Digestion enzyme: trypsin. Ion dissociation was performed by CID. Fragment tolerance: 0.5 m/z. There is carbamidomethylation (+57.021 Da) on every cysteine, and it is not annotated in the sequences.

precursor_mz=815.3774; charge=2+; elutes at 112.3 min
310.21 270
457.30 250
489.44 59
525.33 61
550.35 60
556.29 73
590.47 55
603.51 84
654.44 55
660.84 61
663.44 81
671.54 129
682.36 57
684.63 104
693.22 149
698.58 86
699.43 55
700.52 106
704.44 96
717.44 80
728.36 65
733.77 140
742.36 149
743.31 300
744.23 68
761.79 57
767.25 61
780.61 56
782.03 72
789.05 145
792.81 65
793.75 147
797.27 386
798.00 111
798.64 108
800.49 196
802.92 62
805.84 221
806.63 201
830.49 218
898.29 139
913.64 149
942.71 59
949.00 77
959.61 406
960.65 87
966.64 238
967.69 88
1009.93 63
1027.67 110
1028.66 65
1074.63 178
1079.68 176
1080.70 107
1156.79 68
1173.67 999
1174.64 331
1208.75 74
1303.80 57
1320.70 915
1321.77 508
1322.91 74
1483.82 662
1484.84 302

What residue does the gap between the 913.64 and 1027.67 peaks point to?
Observed difference: 114.03. Matching residue: asparagine (N). Residue mass: 114.04.

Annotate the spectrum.
  310.21 y2
  556.29 y4
  671.54 y5
  800.49 y6
  913.64 y7
  1027.67 y8
  603.51 b5
  717.44 b6
  830.49 b7
  959.61 b8
  1074.63 b9
  1173.67 b10
  1320.70 b11
  1483.82 b12
  654.44 y5-NH3
  1303.80 b11-NH3
  457.30 y3 or b4-NH3
  960.65 b8+i
  1028.66 y8+i
  1174.64 b10+i
  1321.77 b11+i
  1484.84 b12+i

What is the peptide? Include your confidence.
VKDMENLEDVFYQ, high, 99%